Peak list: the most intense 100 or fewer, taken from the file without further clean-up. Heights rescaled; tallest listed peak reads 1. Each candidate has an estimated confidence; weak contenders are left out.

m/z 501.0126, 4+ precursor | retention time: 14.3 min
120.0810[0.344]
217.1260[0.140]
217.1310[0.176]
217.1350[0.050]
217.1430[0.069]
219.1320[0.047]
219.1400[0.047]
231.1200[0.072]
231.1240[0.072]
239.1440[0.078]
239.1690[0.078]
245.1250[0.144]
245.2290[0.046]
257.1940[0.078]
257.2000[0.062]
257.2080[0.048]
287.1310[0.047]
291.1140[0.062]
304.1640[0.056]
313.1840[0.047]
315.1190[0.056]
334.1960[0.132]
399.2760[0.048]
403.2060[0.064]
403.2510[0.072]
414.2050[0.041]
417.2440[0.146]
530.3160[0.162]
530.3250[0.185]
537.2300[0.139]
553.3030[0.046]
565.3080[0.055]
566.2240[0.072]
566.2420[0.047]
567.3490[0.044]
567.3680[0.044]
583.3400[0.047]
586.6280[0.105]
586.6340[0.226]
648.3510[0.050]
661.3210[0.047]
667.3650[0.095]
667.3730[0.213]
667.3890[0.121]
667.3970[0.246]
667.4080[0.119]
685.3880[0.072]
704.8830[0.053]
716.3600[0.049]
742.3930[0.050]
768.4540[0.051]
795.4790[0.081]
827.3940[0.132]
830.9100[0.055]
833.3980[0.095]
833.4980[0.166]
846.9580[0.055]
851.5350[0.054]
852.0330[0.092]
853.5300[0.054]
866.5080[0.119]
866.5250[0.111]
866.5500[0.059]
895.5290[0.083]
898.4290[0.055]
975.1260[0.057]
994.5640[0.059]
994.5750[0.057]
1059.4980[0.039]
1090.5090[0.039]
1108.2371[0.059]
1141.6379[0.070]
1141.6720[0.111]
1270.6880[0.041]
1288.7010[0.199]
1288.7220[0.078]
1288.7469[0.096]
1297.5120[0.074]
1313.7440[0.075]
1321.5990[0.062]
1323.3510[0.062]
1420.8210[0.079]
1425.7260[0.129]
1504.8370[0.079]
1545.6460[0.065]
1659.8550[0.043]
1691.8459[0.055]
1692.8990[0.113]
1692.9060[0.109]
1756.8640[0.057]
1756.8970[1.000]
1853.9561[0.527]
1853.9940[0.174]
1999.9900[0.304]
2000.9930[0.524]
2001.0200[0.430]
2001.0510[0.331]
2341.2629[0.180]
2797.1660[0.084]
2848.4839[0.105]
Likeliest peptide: FPPSM(ox)HFFQAKHLIER
Probability: 99%
PTMs: oxidation on M5
Theoretical neutral mass: 2000.0091 Da
Error: +6.1 ppm
Cleavages seen: 12 of 15
Protein: Adenosine deaminase 2 (ADA2, Q9NZK5)
Position in protein: 80-95
Protein's organism: Homo sapiens
Stretches of unproven order: S4-H6, E15-R16
Matched peaks: 304.1640 [y(2)], 417.2440 [y(3)], 530.3250 [y(4)], 667.3890 [y(5)], 334.1960 [y(5)(2+)], 795.4790 [y(6)], 866.5250 [y(7)], 994.5750 [y(8)], 1141.6379 [y(9)], 1288.7220 [y(10)], 1659.8550 [y(13)], 1756.8970 [y(14)], 1853.9561 [y(15)], 245.1250 [b(2)], 287.1310 [y(2)-NH3], 1270.6880 [y(10)-H2O], 704.8830 [y(11)-NH3(2+)], 1692.8990 [y(14)-CH4SO], 217.1350 [a(2)], 2001.0200 [precursor], 566.2420 [int. PPSM(ox)H], 120.0810 [imm. F]

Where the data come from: Species: Homo sapiens. Sample details: run type: fraction series; strain: IHW09084; material: HLA-homozygous B lymphoblastoid cells; medium: RPMI with 15% fetal bovine serum and sodium pyruvate; extract: HLA-DQ-bound peptides (SPVL3 antibody affinity eluate); fraction: RP-HPLC fraction 22. Enzyme: none (no digestion step). Mass spectrometer: TripleTOF 5600.